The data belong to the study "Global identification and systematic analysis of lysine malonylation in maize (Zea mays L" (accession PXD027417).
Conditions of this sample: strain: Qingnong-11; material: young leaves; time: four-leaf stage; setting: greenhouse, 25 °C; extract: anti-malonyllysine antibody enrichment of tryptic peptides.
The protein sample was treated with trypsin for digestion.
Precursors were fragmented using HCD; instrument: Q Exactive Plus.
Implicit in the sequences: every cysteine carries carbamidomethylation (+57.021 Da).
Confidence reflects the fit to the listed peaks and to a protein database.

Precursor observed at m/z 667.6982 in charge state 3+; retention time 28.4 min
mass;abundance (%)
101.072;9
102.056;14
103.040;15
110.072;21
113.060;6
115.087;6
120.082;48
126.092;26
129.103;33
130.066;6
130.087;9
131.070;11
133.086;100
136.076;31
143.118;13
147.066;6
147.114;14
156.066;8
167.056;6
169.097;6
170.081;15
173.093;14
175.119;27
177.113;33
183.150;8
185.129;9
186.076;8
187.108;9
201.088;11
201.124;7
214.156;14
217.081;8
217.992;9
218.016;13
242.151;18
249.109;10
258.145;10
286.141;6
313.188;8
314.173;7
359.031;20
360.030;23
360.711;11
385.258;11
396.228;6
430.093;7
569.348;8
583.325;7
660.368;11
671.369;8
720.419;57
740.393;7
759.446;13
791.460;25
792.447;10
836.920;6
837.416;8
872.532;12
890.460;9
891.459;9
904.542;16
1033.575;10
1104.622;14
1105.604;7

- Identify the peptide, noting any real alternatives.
  K(mal)AAQDIALAELAPTHPIR
Chance of being right: 90%
Alternative assignments: -

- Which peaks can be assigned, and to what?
  imm. Q 101.072
imm. E 102.056
imm. H 110.072
y1 175.119
a1 187.108
a2 258.145
b2 286.141
internal LAE 314.173
y6²⁺ 360.711
y3 385.258
y7²⁺ 396.228
y6 720.419
b14²⁺ 740.393
y7 791.460
y8 904.542
y9 1033.575
y10 1104.622

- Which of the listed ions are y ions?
  y1, y3, y6, y7, y8, y9 and y10.

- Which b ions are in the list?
  b2 and b14.

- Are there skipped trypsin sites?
  No, none.